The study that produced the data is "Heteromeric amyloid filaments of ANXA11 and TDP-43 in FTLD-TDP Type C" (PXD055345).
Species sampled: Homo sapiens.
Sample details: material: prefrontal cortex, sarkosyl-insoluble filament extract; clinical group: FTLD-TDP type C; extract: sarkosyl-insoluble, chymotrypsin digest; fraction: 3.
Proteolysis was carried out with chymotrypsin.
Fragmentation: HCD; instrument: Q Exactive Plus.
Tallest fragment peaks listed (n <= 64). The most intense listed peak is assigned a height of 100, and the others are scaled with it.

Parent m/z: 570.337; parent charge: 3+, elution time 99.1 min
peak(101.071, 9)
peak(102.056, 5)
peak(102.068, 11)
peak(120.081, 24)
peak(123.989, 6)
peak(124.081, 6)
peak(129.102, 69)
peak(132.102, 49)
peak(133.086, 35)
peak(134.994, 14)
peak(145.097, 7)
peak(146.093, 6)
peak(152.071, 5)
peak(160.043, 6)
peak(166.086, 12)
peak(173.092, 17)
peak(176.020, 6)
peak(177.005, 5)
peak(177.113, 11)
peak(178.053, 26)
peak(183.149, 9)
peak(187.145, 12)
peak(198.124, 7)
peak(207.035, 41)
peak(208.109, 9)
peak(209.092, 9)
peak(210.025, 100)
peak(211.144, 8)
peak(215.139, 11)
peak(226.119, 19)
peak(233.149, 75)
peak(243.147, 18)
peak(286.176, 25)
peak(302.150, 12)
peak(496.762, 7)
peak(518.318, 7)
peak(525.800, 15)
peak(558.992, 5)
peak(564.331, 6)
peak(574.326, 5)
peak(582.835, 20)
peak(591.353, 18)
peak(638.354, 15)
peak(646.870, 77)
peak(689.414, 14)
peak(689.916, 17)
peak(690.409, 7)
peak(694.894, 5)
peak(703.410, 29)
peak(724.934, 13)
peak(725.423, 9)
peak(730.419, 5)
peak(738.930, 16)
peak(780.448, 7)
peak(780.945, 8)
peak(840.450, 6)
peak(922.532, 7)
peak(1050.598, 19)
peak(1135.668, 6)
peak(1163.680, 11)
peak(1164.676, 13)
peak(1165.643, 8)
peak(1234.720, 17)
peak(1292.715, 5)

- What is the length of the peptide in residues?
  Its length is 15 residues.

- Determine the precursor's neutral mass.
  Multiplying (m/z − 1.00728) by 3 gives a neutral mass of 1707.989 Da.

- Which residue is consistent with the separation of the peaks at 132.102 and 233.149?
  Delta = 101.047; match: threonine (T) (residue mass 101.048).

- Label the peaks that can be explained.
  646.870 (b11^2) | 233.149 (y2) | 132.102 (y1) | 703.410 (b12^2) | 286.176 (y3-18) | 582.835 (b10^2) | 226.119 (b2-17) | 243.147 (b2) | 173.092 (int. AT) | 738.930 (b13^2) | 638.354 (b11-17^2) | 1164.676 (b10) | 215.139 (y2-18) | 101.071 (Imm-Q) | 725.423 (y13-17^2) | 183.149 (int. PI-28) | 780.945 (b14-17^2) | 211.144 (int. PI) | 780.448 (b14-18^2) | 145.097 (int. AT-28) | 518.318 (b9^2) | 564.331 (parent-18^3) | 694.894 (b12-17^2) | 574.326 (b10-17^2) | 730.419 (b13-17^2) | 102.056 (Imm-E)

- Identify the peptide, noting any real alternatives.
    KNPILERLAEQIATL	near certain, 99%

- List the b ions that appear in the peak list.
  b2, b9, b10, b11, b12 and b13.

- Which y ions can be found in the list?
  y1 and y2.

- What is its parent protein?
  Syntaxin-binding protein 1 (STXBP1, P61764), residues 165 to 179.